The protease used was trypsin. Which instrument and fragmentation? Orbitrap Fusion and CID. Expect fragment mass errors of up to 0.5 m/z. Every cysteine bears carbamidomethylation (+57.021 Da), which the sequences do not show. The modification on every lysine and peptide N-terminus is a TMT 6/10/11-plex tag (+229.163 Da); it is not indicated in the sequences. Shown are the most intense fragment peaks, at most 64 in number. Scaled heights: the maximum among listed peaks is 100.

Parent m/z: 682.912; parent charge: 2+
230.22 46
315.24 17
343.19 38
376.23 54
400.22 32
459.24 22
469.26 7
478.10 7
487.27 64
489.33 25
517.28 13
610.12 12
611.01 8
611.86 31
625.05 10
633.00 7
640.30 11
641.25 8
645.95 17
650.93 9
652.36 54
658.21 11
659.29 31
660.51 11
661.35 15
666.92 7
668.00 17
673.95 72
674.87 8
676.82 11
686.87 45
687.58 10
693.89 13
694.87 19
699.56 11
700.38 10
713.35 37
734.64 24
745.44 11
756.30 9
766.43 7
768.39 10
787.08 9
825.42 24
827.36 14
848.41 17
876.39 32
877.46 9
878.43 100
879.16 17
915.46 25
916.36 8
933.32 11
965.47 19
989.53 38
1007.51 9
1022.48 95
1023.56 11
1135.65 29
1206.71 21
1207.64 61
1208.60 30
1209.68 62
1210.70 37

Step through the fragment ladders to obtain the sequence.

Neutral mass 1363.809 Da (precursor m/z 682.912, 2+).

y-ion series, C-terminus onward, starting at 19.018 (water plus a proton):
y1 376.23: +357.21 = K(+229.16)
y2 489.33: +113.10 = L/I
y3 652.36: +163.03 = Y
y5 878.43: +226.07 = a mass that would fit E + P, or L/I + L/I
y6 965.47: +87.04 = S
y7 1022.48: +57.01 = G
The whole peptide (MH+) lies 342.34 above the last y ion, matching L/I with the terminal +229.16

The b-ion series, read from the N-terminus, with a start of 1.007 (one proton):
b1 343.19: +342.18 = L/I with the terminal +229.16
b2 400.22: +57.03 = G
b3 487.27: +87.05 = S
b5 713.35: +226.08 = a mass that would fit E + P, or L/I + L/I
b6 876.39: +163.04 = Y
b7 989.53: +113.14 = L/I
From the last b ion to the whole peptide (MH+, less water): 357.28 = K(+229.16)

Sequence with mass gaps: LGS[226.08 Da]YLK. L stands for leucine or isoleucine, which have the same mass.

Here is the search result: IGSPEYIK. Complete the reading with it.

PE weighs 226.095, for the gap of 226.08.
Calculated mass 1363.812 Da; observed 1363.809 Da.

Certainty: almost certain
Assigned peaks:
m/z 315.24: a1
m/z 343.19: b1
m/z 376.23: y1
m/z 400.22: b2
m/z 459.24: a3
m/z 469.26: b3-18
m/z 487.27: b3
m/z 489.33: y2
m/z 652.36: y3
m/z 673.95: precursor-18(2+)
m/z 713.35: b5
m/z 848.41: a6
m/z 876.39: b6
m/z 877.46: b6 M+1
m/z 878.43: y5
m/z 965.47: y6
m/z 989.53: b7
m/z 1022.48: y7
m/z 1023.56: y7 M+1